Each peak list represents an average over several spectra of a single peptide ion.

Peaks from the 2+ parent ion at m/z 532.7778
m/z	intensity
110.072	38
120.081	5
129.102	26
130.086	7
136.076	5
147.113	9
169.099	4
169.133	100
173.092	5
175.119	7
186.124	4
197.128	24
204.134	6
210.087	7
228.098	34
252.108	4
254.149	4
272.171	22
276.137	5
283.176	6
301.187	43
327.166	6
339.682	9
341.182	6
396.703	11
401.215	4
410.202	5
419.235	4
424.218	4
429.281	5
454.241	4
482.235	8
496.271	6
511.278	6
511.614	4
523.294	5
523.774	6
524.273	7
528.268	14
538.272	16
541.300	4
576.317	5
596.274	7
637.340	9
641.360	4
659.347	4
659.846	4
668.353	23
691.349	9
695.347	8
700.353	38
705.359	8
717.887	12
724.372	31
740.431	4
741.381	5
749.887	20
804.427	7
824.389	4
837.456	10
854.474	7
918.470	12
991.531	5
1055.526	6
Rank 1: (ac)-ANISVHEPR
Certainty: confident, 99%
PTMs: acetylation on the N-terminus
Bond coverage: 7 of 8
Organism: Escherichia coli
Fragment assignments: 175.119 = y1; 272.171 = y2; 401.215 = y3; 538.272 = y4; 637.340 = y5; 724.372 = y6; 837.456 = y7; 419.235 = y7²⁺; 228.098 = b2; 341.182 = b3; 210.087 = b2-H2O; 410.202 = b4-H2O; 523.774 = p-H2O²⁺; 110.072 = imm H; 524.273 = p-H2O²⁺ 13C

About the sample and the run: The sample material stems from Escherichia coli. Fragmentation by HCD.